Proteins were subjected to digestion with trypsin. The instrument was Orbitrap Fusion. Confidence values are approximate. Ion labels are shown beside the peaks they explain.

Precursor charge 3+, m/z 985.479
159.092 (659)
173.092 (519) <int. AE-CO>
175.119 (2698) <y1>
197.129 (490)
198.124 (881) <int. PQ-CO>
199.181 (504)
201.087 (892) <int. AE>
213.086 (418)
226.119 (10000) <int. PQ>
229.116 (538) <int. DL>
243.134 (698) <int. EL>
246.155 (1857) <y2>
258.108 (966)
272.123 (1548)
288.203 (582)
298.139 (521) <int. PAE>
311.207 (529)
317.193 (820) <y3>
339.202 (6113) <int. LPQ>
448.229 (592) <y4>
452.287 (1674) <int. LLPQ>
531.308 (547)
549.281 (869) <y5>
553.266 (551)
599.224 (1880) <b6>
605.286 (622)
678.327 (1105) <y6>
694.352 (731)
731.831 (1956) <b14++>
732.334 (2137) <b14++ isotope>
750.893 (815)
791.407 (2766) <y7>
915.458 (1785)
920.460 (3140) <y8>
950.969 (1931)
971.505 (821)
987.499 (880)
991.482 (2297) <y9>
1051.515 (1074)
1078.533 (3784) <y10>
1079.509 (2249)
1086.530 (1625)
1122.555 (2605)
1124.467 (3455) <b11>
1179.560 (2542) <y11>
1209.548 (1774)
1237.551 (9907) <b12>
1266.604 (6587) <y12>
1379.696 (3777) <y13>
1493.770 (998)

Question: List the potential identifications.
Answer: MTDGGHPAEDLLPQLLSTSAELETMAAR [almost certain]

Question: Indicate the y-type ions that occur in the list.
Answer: y1, y2, y3, y4, y5, y6, y7, y8, y9, y10, y11, y12 and y13.